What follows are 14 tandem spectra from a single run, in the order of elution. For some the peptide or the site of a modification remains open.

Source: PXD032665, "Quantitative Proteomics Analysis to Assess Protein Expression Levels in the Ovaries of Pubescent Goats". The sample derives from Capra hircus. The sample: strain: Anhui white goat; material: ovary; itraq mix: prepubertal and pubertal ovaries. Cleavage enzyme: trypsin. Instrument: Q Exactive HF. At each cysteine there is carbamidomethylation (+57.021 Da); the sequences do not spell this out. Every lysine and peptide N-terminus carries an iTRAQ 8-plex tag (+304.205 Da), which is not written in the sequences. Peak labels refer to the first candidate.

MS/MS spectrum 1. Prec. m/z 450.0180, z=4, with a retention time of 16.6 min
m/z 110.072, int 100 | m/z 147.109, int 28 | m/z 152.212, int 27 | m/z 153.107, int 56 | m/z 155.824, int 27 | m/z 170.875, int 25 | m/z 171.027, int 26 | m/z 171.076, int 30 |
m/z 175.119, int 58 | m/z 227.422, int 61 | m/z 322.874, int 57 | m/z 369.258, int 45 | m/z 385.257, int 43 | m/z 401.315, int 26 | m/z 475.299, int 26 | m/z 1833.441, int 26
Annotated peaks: nothing assigned
Proposed peptide: none found

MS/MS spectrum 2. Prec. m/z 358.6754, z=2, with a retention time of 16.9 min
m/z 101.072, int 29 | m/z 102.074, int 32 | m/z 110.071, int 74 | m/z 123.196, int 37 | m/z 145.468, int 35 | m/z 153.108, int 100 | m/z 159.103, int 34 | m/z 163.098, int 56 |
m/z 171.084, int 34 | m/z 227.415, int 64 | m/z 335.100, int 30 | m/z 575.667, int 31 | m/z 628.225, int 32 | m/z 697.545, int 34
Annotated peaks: nothing assigned
Proposed peptide: none found

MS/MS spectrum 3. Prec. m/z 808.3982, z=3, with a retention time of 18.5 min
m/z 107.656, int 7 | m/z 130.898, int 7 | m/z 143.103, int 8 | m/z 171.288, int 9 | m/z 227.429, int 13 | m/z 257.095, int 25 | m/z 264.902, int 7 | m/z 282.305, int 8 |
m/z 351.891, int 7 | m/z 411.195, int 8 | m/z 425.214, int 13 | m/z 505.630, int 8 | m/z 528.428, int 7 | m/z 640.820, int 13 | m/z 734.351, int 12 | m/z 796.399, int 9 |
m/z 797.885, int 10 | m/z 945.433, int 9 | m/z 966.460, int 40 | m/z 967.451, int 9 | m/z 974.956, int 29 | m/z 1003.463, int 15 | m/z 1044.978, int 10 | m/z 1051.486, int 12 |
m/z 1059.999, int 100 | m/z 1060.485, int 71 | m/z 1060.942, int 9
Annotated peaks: nothing assigned
Proposed peptide: not identified

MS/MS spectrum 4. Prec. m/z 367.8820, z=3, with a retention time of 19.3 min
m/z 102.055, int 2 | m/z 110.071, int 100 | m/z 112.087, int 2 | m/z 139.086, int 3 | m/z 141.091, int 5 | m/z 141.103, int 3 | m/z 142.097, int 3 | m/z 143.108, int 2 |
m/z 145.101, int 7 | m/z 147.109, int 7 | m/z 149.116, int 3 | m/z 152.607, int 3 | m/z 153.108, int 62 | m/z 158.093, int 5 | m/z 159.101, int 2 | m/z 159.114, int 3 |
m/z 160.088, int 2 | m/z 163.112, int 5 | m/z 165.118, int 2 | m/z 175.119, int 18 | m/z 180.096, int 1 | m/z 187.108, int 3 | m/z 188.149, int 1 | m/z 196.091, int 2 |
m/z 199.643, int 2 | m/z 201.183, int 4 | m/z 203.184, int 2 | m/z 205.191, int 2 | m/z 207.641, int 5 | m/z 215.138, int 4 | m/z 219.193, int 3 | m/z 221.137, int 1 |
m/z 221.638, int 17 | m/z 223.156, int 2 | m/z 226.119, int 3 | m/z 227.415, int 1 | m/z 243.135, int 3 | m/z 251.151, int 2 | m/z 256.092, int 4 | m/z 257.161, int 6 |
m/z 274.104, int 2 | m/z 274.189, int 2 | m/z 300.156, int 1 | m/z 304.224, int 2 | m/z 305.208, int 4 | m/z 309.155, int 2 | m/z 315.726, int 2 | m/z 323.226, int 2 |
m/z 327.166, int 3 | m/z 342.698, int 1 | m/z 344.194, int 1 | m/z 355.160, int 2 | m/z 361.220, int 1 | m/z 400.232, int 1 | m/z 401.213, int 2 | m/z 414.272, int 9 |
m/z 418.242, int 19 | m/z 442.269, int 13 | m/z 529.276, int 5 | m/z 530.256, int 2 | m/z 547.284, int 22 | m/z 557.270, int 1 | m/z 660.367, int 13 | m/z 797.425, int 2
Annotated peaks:
- 175.12: y1
- 274.19: y2
- 361.22: y3
- 418.24: y4
- 547.28: y5
- 660.37: y6
- 442.27: b1
- 221.64: b1^2+
- 342.70: b3^2+
- 158.09: y1-17
- 257.16: y2-17
- 344.19: y3-17
- 400.23: y4-18
- 401.21: y4-17
- 529.28: y5-18
- 530.26: y5-17
- 414.27: a1
- 159.11: int(SV-28)
- 187.11: int(SV)
- 215.14: int(LE-28)
- 243.14: int(LE)
- 256.09: int(EGS-18)
- 274.10: int(EGS)
- 300.16: int(LEG)
- 102.06: imm(E)
- 110.07: imm(H)
- 112.09: imm(R-17)
Proposed peptide: HLEGSVR
ID confidence: 98%
Mass error: -0.3 ppm | Bonds covered: 6 of 6 | Residues the ladder does not order: none

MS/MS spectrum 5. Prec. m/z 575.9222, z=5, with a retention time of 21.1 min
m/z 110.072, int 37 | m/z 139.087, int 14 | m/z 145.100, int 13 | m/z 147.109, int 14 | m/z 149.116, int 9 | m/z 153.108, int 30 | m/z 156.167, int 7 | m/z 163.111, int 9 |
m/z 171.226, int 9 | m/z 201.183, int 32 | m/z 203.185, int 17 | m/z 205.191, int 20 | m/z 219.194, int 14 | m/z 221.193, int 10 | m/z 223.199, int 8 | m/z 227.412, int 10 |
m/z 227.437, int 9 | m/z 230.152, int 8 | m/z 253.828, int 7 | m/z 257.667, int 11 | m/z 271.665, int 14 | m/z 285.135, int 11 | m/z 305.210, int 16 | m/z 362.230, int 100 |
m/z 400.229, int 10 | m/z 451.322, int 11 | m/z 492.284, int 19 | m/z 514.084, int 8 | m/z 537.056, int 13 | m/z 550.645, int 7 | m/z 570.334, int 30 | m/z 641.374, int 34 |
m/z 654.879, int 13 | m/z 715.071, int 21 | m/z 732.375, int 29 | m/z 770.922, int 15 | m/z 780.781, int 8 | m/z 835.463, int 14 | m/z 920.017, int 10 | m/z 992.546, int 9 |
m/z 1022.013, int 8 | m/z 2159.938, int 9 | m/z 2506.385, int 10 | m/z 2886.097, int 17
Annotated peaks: nothing assigned
Proposed peptide: none found

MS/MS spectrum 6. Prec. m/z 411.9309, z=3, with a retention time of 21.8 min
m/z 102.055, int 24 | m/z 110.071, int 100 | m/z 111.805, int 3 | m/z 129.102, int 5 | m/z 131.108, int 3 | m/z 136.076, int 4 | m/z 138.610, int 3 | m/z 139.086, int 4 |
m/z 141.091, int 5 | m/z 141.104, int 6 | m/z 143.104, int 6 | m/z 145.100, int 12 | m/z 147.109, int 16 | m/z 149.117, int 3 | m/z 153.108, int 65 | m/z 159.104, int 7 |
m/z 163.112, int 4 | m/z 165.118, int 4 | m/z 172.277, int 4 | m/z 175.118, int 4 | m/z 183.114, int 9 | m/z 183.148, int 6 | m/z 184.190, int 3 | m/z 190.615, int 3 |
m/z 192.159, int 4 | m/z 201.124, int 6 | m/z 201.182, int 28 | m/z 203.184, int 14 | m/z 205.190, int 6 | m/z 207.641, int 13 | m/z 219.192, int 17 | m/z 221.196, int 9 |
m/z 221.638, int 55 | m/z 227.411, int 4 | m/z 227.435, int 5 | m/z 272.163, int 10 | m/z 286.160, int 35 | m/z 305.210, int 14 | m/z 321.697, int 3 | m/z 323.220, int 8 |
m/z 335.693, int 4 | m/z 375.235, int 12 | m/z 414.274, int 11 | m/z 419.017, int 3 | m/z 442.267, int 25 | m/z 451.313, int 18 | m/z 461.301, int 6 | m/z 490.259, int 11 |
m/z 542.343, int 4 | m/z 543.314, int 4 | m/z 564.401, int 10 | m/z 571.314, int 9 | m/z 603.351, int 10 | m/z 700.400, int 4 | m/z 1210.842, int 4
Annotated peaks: nothing assigned
Proposed peptide: unidentified

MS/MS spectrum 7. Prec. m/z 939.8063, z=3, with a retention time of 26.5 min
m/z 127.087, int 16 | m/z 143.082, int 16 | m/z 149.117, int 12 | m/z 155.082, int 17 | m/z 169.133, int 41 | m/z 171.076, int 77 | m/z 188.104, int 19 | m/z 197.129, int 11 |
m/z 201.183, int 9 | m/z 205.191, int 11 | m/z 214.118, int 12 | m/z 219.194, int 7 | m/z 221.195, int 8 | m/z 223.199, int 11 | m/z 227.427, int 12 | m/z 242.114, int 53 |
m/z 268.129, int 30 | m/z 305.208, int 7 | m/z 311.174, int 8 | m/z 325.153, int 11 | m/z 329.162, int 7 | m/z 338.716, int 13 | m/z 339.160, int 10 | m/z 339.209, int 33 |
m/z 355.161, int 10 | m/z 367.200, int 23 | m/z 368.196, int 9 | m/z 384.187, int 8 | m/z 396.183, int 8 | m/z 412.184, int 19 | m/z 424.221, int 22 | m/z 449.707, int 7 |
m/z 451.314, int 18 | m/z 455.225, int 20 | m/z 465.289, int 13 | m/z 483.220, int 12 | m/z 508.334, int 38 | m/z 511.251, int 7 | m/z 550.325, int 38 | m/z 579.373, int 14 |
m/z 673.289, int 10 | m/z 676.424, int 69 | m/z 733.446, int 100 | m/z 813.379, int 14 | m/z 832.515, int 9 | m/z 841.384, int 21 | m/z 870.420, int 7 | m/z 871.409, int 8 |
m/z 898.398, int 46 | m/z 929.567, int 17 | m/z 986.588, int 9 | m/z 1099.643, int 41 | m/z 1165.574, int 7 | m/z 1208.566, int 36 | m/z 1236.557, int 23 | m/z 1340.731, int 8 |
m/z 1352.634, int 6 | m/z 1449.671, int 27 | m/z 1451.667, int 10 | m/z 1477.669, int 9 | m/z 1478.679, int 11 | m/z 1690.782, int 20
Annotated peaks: nothing assigned
Proposed peptide: no reliable match

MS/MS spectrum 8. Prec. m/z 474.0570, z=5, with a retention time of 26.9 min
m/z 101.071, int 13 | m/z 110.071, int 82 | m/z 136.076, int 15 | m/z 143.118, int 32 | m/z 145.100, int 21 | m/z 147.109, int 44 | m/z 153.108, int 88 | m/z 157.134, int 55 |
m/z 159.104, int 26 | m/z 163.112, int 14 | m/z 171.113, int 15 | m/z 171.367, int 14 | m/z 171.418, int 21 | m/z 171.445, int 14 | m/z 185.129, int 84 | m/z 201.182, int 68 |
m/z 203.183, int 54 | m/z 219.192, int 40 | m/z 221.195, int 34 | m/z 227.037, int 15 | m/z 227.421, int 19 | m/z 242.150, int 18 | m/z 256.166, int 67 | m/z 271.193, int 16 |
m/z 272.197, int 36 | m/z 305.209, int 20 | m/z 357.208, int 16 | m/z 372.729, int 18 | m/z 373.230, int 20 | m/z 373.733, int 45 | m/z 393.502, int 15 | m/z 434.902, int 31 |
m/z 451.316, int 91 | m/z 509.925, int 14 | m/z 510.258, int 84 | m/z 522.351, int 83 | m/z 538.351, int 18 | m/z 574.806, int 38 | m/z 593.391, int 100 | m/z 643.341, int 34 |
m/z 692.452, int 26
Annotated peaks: nothing assigned
Proposed peptide: unassigned

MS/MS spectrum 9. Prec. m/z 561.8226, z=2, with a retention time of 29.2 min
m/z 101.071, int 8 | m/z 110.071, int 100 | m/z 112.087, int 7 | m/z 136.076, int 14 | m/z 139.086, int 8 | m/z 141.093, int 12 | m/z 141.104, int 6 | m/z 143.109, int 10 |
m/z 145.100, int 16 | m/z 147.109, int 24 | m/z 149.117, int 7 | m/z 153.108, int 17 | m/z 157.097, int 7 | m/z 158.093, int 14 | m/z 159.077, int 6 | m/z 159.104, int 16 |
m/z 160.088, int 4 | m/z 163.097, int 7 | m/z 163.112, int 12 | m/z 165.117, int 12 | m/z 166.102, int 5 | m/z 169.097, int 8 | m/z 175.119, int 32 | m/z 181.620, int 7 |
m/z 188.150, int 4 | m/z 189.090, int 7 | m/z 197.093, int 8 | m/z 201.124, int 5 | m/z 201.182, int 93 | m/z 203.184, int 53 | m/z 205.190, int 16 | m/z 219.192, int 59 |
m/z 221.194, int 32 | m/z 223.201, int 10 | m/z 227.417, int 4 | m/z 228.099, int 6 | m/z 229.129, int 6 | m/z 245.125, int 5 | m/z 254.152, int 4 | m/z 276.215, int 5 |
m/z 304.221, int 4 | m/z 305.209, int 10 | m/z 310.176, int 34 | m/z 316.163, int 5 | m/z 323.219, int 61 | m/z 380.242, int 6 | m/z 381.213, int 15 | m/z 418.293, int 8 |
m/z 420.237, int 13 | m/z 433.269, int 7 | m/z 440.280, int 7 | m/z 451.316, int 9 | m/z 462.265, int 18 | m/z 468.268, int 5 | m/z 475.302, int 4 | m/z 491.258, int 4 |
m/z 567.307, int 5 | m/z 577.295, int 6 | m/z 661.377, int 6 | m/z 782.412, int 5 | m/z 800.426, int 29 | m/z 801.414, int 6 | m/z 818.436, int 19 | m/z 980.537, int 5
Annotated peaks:
- 175.12: y1
- 462.27: y4
- 577.30: y5
- 433.27: b1
- 661.38: b3
- 158.09: y1-17
- 245.13: y2-17
- 101.07: imm(Q)
- 112.09: imm(R-17)
- 305.21: intact tag
Proposed peptide: QLDLSSR
ID confidence: 35%
Close rivals: anything else (65%)

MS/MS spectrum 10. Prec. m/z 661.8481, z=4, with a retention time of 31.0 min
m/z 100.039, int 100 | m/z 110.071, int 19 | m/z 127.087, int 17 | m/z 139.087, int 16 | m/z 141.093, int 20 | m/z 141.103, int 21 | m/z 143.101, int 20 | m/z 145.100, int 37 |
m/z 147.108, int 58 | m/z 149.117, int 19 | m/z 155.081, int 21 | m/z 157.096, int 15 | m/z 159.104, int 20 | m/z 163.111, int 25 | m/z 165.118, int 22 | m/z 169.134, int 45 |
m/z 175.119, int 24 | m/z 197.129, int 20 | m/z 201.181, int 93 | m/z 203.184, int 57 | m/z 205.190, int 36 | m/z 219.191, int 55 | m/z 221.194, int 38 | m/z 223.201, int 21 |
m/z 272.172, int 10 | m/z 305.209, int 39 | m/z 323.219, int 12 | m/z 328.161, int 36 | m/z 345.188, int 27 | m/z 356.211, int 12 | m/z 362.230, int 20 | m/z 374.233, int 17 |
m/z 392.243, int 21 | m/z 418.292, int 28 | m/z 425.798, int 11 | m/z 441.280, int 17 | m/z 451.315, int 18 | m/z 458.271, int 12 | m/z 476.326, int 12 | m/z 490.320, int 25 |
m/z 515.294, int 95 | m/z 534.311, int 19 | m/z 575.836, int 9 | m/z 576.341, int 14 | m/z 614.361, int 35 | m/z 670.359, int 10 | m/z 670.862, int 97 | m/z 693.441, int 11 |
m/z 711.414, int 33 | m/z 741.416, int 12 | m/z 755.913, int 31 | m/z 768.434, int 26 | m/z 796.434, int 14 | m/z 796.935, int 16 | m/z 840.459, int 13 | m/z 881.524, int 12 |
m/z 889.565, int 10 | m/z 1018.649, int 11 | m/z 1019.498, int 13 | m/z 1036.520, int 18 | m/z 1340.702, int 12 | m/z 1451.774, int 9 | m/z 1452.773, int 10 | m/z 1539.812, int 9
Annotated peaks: nothing assigned
Proposed peptide: unassigned

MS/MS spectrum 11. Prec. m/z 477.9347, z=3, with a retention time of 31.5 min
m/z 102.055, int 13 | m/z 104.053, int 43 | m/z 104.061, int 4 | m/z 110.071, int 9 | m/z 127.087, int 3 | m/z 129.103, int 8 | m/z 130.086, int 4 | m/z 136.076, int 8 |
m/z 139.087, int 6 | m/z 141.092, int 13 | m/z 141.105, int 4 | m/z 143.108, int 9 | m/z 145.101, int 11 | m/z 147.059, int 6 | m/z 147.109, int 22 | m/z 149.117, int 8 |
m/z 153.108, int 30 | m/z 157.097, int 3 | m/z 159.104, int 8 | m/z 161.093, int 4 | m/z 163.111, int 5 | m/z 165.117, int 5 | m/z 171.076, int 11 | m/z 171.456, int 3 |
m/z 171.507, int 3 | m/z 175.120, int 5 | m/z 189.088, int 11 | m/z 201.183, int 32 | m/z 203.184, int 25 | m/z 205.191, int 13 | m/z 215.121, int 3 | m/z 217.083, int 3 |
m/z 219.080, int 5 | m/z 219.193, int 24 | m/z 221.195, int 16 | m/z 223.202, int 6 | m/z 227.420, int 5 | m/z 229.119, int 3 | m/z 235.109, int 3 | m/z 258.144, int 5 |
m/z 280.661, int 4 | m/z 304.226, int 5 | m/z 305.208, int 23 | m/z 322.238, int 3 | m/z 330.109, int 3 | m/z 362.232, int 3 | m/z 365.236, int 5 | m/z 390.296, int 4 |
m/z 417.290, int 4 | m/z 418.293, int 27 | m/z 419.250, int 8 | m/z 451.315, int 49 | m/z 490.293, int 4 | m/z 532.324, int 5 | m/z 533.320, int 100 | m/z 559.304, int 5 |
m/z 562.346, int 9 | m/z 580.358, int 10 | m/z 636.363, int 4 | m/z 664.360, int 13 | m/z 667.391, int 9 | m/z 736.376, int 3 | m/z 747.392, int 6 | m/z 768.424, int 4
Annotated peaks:
- 451.32: y1
- 580.36: y2
- 667.39: y3
- 418.29: b1
- 533.32: b2
- 664.36: b3
- 562.35: y2-18
- 747.39: b4-18
- 390.30: a1
- 636.36: a3
- 102.06: imm(E)
- 104.05: imm(M)
- 305.21: intact tag
Proposed peptide: IDMTSEK
ID confidence: 85%
Close rivals: anything else (15%)
Mass error: -5.4 ppm | Bonds covered: 6 of 6 | Residues the ladder does not order: none

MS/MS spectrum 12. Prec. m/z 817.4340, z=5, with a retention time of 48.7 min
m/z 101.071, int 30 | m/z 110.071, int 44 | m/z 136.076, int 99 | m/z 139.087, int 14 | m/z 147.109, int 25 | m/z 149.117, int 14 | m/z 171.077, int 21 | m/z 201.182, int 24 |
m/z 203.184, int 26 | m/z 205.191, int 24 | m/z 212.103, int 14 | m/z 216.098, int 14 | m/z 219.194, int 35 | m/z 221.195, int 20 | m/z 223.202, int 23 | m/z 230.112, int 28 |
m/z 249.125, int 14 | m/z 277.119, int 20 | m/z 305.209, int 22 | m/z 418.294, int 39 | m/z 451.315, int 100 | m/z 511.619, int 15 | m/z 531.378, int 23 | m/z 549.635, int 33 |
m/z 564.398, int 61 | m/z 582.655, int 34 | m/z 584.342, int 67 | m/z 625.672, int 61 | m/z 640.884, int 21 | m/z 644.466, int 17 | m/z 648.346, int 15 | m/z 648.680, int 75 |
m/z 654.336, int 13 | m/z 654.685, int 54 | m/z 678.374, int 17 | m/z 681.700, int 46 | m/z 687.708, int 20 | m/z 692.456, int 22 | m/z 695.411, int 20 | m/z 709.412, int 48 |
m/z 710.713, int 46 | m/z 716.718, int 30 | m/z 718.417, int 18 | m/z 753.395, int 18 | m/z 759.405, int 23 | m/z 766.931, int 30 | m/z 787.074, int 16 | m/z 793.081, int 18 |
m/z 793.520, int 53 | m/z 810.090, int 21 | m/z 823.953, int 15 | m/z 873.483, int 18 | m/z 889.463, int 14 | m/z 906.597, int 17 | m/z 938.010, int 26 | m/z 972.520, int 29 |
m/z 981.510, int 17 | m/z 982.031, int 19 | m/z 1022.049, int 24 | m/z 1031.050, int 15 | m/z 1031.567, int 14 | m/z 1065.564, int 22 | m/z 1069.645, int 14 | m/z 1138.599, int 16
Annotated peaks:
- 451.32: y1
- 564.40: y2
- 692.46: y3
- 1069.65: y6
- 584.34: b5^2+
- 640.88: b6^2+
- 709.41: b7^2+
- 972.52: b12-17^2+
- 1022.05: b13-17^2+
- 1065.56: b14-17^2+
- 101.07: imm(Q)
- 110.07: imm(H)
- 136.08: imm(Y)
- 305.21: intact tag
Proposed peptide: KSVEDLHNNVESVSQTSSSTFEYITQLK
ID confidence: 90%
Mass error: -5.9 ppm | Bonds covered: 7 of 27 | Source protein: Fibrinogen beta chain (FGB, A0A452ENA3) | Organism: Capra hircus | Residues the ladder does not order: K1-D5, N8-E22, Y23-T25

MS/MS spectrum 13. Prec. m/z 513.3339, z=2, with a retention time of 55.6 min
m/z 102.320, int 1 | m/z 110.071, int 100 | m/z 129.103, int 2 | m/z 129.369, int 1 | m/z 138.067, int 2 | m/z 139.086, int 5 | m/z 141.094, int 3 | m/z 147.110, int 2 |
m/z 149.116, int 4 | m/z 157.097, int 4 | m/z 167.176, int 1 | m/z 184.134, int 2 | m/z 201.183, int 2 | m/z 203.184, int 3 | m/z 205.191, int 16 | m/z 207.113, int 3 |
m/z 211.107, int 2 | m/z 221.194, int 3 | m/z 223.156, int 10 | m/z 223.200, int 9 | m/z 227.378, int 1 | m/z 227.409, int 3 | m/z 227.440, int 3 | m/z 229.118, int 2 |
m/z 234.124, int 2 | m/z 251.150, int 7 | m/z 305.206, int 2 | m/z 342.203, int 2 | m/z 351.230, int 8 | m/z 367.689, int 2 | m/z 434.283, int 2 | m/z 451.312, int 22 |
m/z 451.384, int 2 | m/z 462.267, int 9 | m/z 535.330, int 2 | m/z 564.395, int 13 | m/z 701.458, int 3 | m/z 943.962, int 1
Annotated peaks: nothing assigned
Proposed peptide: no peptide assigned

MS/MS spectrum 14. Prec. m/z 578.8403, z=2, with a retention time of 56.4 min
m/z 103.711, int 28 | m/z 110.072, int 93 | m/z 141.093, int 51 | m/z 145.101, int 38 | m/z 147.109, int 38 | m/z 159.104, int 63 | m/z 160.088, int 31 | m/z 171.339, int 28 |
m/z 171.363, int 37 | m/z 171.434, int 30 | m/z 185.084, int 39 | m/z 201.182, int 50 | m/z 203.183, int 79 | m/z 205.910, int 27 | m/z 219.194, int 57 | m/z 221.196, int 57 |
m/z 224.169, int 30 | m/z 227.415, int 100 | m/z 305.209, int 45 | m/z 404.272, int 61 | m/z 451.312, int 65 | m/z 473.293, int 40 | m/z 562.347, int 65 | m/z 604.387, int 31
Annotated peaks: nothing assigned
Proposed peptide: no peptide assigned